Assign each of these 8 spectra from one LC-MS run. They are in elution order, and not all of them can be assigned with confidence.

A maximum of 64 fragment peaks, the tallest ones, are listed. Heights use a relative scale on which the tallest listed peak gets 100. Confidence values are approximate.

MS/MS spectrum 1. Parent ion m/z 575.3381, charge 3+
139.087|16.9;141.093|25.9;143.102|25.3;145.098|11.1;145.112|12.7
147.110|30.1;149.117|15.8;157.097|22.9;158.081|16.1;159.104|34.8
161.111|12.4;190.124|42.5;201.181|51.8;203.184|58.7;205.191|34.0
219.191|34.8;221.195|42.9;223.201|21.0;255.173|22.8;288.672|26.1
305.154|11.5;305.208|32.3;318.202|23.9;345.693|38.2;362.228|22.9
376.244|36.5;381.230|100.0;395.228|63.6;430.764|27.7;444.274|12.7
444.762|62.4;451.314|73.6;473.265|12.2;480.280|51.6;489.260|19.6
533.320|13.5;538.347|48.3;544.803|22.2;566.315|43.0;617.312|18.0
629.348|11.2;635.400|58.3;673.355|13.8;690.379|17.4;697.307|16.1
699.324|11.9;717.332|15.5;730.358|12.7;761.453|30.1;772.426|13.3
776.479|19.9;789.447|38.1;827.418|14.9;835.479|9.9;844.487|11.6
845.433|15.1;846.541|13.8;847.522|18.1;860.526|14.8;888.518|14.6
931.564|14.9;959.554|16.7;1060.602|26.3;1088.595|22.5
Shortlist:
* [iTRAQ8plex]-RDNVVAEPSK[iTRAQ8plex] picked at isotope +1, probability 99%
Modified residues: an iTRAQ 8-plex tag on the N-terminus and an iTRAQ 8-plex tag on K10; Molecular formula: C60[13C]14H127N21[15N]2O23; Theoretical neutral mass: 1721.9886 Da; Cleavages seen: 8 of 9; Precursor neutral mass: 1722.992 Da (M+1 peak); Order not fixed by the main ion series: R1-D2
Peak annotations: 288.672: b2++, 305.208: whole tag, 318.202: y3++, 345.693: b3++, 395.228: b4++, 444.762: b5++, 451.314: y1, 480.280: b6++, 538.347: y2, 544.803: b7++, 635.400: y3, 673.355: b3-NH3, 690.379: b3, 761.453: a4, 772.426: b4-NH3, 789.447: b4, 835.479: y5, 860.526: a5, 888.518: b5, 931.564: a6, 959.554: b6, 1060.602: a7, 1088.595: b7

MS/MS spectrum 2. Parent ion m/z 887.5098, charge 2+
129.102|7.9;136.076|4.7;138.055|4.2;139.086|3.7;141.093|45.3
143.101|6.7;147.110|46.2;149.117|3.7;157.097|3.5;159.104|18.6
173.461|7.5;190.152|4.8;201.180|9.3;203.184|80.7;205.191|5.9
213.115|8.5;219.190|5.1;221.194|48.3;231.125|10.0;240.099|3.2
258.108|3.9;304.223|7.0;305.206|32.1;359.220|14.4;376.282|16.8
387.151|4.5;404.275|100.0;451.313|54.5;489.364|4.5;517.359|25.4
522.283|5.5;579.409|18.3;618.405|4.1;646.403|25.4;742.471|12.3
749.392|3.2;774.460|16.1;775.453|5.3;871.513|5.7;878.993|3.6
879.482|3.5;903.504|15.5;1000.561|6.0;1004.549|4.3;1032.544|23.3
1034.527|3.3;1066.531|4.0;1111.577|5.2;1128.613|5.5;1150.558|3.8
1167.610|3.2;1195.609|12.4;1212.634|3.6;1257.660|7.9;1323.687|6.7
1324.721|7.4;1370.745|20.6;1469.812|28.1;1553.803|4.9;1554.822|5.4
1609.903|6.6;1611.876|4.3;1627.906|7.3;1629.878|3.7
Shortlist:
* [iTRAQ8plex]-VIEPQDIH[Oxidation]AK[iTRAQ8plex], probability 30%
* [iTRAQ8plex]-VIEQPDIH[Oxidation]AK[iTRAQ8plex], probability 5%
Precursor neutral mass: 1773.005 Da
Peak annotations, assuming the first: 305.206: whole tag, 376.282: a1, 404.275: b1, 451.313: y1, 489.364: a2, 517.359: b2, 618.405: a3, 646.403: b3, 871.513: b5, 878.993: precursor-NH3++, 903.504: y5, 1111.577: y7-NH3, 1128.613: y7, 1257.660: y8, 1323.687: b9, 1370.745: y9

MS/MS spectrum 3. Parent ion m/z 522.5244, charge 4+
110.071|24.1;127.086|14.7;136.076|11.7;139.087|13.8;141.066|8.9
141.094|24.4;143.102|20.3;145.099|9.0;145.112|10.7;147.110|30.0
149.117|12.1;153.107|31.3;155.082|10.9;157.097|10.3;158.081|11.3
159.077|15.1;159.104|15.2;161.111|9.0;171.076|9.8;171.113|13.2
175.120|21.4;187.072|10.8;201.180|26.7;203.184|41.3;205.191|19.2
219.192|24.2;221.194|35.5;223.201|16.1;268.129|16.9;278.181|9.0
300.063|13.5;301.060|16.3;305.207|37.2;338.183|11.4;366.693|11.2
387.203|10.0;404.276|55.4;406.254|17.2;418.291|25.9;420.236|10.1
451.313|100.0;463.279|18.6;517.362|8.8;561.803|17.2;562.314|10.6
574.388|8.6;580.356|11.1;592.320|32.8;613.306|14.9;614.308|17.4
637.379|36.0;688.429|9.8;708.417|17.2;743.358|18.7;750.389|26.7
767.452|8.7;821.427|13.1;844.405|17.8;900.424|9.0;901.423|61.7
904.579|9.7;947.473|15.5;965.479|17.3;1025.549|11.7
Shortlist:
* [iTRAQ8plex]-TGETGASGPP[Oxidation]GFAGEK[iTRAQ8plex], probability 70%
Precursor neutral mass: 2086.068 Da
Peak annotations: 268.129: internal-GPP[Oxidation], 406.254: b1, 451.313: y1, 463.279: b2, 561.803: y8++, 580.356: y2, 592.320: b3, 637.379: y3, 708.417: y4, 750.389: b5, 821.427: b6, 947.473: b8-H2O, 965.479: b8, 1025.549: y7

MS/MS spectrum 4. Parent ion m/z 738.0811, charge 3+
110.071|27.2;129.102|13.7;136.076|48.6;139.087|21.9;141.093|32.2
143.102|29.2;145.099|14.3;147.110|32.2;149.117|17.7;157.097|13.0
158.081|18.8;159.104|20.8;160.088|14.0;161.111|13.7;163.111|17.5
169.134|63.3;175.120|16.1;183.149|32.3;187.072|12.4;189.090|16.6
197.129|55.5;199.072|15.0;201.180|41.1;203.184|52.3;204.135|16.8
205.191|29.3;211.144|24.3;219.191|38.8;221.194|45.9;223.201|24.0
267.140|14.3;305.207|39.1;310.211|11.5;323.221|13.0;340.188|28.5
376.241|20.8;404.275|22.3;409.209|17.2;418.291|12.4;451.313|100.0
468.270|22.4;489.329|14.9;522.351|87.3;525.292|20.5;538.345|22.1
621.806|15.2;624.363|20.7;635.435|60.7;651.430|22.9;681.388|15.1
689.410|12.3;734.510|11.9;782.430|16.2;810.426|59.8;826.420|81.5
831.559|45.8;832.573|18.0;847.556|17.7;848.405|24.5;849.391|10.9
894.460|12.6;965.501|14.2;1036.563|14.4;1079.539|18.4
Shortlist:
* [iTRAQ8plex]-YGVGEP[Oxidation]LESEPVIAK[iTRAQ8plex], probability 70%
Precursor neutral mass: 2211.221 Da
Peak annotations: 136.076: Y immonium, 310.211: internal-PVI, 451.313: y1, 468.270: b1, 522.351: y2, 525.292: b2, 624.363: b3, 635.435: y3, 681.388: b4, 734.510: y4, 782.430: a5, 810.426: b5, 831.559: y5, 1036.563: b7

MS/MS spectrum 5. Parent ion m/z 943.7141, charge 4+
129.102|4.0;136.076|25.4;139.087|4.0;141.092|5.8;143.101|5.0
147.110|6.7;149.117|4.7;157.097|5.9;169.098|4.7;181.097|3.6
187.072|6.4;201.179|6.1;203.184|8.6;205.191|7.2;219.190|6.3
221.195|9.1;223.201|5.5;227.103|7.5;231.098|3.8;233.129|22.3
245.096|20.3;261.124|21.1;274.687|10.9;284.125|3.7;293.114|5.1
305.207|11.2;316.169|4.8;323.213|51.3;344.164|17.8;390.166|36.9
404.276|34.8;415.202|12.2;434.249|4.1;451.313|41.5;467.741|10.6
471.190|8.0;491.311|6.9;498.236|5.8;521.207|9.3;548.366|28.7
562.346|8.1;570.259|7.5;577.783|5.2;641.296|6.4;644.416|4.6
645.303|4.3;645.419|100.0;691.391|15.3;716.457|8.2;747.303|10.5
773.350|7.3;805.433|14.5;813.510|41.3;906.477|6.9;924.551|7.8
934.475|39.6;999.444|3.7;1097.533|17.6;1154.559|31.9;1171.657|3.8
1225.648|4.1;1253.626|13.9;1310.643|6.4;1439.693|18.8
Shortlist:
* [iTRAQ8plex]-VSAENEYGVGEPYEMPEPM[Oxidation]VATEQPAPPK[iTRAQ8plex] picked at isotope +1, probability 60%
* [iTRAQ8plex]-VSAENEYGVGEPYEMP[Oxidation]EPMVATEQPAPPK[iTRAQ8plex] picked at isotope +1, probability 15%
* [iTRAQ8plex]-VSAENEYGVGEPYEMPEP[Oxidation]MVATEQPAPPK[iTRAQ8plex] picked at isotope +1, probability 15%
* [iTRAQ8plex]-VSAENEYGVGEPYEM[Oxidation]PEPMVATEQPAPPK[iTRAQ8plex] picked at isotope +1, probability 5%
Precursor neutral mass: 3770.827 Da (M+1 peak)
Peak annotations, assuming the first: 129.102: internal-GV-CO, 136.076: Y immonium, 157.097: internal-GV, 169.098: internal-PA, 187.072: internal-GE, 227.103: internal-EP, 231.098: internal-TE, 233.129: internal-PY-CO, 245.096: internal-PM[Oxidation], 261.124: internal-PY, 274.687: y2++, 284.125: internal-GEP, 293.114: internal-EY, 323.213: y3++, 344.164: internal-PM[Oxidation]V, 390.166: internal-EPY, 404.276: b1, 415.202: internal-PM[Oxidation]VA, 451.313: y1, 471.190: internal-PEPM[Oxidation], 491.311: b2, 521.207: internal-PYEM, 548.366: y2, 562.346: b3, 570.259: internal-PEPM[Oxidation]V, 641.296: internal-PEPM[Oxidation]VA, 645.419: y3, 691.391: b4, 716.457: y4, 747.303: internal-PYEMPE, 805.433: b5, 813.510: y5, 906.477: y14++, 924.551: y6-NH3, 934.475: b6, 1097.533: b7, 1154.559: b8, 1171.657: y8, 1253.626: b9, 1310.643: b10, 1439.693: b11

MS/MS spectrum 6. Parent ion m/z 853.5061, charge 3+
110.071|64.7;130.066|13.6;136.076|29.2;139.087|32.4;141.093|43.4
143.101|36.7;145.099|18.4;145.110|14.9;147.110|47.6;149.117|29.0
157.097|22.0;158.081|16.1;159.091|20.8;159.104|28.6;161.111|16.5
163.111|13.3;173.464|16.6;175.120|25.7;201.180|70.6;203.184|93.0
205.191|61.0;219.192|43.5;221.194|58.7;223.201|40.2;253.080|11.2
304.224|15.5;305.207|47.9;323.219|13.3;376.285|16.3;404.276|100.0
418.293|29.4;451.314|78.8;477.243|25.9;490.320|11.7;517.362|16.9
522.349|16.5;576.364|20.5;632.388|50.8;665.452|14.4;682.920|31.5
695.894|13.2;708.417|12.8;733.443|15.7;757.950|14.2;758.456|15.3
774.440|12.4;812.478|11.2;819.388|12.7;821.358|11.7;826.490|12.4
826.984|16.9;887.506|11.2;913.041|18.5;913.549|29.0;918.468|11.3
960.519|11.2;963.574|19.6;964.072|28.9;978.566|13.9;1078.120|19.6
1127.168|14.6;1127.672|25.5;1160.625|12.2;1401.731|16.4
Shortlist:
* [iTRAQ8plex]-VLDTPGPVLNLRPTDITK[iTRAQ8plex] picked at isotope +1, probability 90%
Modified residues: an iTRAQ 8-plex tag on the N-terminus and an iTRAQ 8-plex tag on K18; Molecular formula: C101[13C]14H197N29[15N]2O33; Theoretical neutral mass: 2556.5100 Da; Cleavages seen: 8 of 17; Precursor neutral mass: 2557.496 Da (M+1 peak); Order not fixed by the main ion series: P5-G6, P7-R12, P13-D15, I16-T17
Peak annotations: 376.285: a1, 404.276: b1, 451.314: y1, 517.362: b2, 632.388: b3, 665.452: y3, 733.443: b4, 812.478: b5-H2O, 826.984: y12-H2O++, 887.506: b6, 913.041: y14++, 913.549: y14++ M+1, 963.574: y15++, 964.072: y15++ M+1, 978.566: y6

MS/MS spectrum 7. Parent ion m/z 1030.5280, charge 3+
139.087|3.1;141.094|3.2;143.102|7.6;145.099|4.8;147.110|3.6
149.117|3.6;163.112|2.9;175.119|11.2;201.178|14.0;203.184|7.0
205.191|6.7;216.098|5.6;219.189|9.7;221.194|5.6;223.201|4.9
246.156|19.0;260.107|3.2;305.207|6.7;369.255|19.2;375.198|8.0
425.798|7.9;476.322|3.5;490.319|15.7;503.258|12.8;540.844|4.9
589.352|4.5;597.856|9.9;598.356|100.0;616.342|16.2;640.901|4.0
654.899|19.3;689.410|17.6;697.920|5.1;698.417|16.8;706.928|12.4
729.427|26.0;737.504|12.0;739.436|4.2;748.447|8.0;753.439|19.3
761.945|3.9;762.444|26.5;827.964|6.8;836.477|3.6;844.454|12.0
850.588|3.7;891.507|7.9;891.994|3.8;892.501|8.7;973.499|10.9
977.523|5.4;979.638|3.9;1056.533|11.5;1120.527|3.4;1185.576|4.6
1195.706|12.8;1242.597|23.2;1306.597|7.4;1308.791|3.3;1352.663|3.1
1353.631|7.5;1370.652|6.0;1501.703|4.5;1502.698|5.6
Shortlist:
* [iTRAQ8plex]-K[iTRAQ8plex]LETDISQMQGEM[Oxidation]EDILQEAR picked at isotope +1, probability 99%
Modified residues: an iTRAQ 8-plex tag on the N-terminus, an iTRAQ 8-plex tag on K1 and oxidation on M13; Molecular formula: C115[13C]14H218N34[15N]2O46S2; Theoretical neutral mass: 3087.5678 Da; Cleavages seen: 19 of 20; Precursor neutral mass: 3088.562 Da (M+1 peak); Order not fixed by the main ion series: G11-E12
Peak annotations: 175.119: y1, 216.098: internal-SQ, 246.156: y2, 260.107: internal-QM, 369.255: b1++, 375.198: y3, 425.798: b2++, 490.319: b3++, 503.258: y4, 540.844: b4++, 589.352: b5-H2O++, 598.356: b5++, 616.342: y5, 654.899: b6++, 689.410: b7-H2O++, 698.417: b7++, 729.427: y6, 737.504: b1, 753.439: b8-H2O++, 762.444: b8++, 827.964: b9++, 844.454: y7, 850.588: b2, 891.994: b10++, 892.501: b10++ M+1, 973.499: y8, 979.638: b3, 1056.533: y9-CH4SO, 1120.527: y9, 1185.576: y10-CH4SO, 1195.706: b5, 1242.597: y11-CH4SO, 1306.597: y11, 1308.791: b6, 1370.652: y12-CH4SO

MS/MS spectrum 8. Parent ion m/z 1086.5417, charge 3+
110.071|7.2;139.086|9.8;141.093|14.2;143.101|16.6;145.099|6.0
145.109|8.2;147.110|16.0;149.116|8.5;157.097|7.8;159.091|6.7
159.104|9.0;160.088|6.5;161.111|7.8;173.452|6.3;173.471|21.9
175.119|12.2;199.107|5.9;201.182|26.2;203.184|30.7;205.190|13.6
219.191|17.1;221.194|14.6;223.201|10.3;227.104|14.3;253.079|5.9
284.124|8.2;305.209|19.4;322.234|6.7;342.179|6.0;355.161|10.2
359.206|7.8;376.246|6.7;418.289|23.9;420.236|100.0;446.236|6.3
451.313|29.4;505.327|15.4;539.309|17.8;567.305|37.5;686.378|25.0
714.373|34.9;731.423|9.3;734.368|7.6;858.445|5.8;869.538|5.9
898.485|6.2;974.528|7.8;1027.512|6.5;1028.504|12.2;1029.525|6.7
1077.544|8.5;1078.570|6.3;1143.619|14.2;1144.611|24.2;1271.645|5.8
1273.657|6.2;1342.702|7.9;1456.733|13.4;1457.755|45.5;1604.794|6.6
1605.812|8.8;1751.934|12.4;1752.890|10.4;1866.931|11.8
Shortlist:
* [iTRAQ8plex]-LSPEWGPAEAPEFPGEALSEDEYK[iTRAQ8plex] picked at isotope +1, probability 85%
Modified residues: an iTRAQ 8-plex tag on the N-terminus and an iTRAQ 8-plex tag on K24; Molecular formula: C134[13C]14H218N32[15N]2O48; Theoretical neutral mass: 3255.6073 Da; Cleavages seen: 8 of 23; Precursor neutral mass: 3256.603 Da (M+1 peak); Order not fixed by the main ion series: P3-E4, W5-G6, P7-E9, P11-E20, D21-Y23
Peak annotations: 159.091: W immonium, 305.209: whole tag, 418.289: b1, 451.313: y1, 505.327: b2, 731.423: b4, 858.445: y4, 974.528: b6, 1271.645: b9, 1342.702: b10

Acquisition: Organism: Sus scrofa domesticus. The protease used was trypsin. Which instrument and fragmentation? Orbitrap Fusion and HCD.